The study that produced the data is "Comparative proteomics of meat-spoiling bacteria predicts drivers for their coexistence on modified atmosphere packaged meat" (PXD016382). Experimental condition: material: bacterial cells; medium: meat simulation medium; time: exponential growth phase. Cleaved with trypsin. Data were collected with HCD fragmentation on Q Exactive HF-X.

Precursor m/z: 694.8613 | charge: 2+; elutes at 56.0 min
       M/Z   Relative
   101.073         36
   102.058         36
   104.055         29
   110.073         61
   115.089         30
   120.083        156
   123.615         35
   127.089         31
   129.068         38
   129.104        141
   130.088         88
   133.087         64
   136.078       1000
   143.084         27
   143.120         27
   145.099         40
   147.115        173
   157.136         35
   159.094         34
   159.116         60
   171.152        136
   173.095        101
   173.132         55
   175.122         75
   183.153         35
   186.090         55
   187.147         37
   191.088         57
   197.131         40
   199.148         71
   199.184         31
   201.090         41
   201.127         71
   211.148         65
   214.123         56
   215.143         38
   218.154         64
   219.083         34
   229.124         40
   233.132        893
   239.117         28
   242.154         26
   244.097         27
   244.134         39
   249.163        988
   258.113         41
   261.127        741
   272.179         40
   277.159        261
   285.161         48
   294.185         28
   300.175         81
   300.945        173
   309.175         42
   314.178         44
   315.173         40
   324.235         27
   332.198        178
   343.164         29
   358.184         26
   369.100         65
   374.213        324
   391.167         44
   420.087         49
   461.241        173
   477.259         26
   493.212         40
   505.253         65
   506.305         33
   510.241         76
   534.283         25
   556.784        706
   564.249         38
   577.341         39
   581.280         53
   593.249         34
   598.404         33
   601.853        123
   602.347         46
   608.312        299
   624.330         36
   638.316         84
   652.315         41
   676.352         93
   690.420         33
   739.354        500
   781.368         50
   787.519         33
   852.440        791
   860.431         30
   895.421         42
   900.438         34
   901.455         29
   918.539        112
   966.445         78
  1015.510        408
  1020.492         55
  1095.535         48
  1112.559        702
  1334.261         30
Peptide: IYPYLMFENAK
Est. probability: 99%
Formula: C67H97N13O17S; Share of listed intensity explained: 73%; Backbone bonds with an ion: 10 of 10; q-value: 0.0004; Residues whose order the peaks leave open: none
Marked peaks: {"136.078": "immonium Y", "249.163": "a2", "233.132": "internal YP-CO", "852.440": "y7", "261.127": "internal YP", "556.784": "y9(2+)", "1112.559": "y9", "739.354": "y6", "1015.510": "y8", "374.213": "b3", "608.312": "y5", "277.159": "b2", "332.198": "y3", "461.241": "y4", "147.115": "y1", "120.083": "immonium F", "129.104": "y1-H2O", "130.088": "y1-NH3", "638.316": "y10(2+)", "201.127": "y2-NH3", "505.253": "internal PYLM", "218.154": "y2", "186.090": "internal NA", "781.368": "internal PYLMFE", "1095.535": "y9-NH3", "391.167": "internal FEN", "315.173": "y3-NH3", "102.058": "immonium E", "104.055": "immonium M", "244.097": "internal EN"}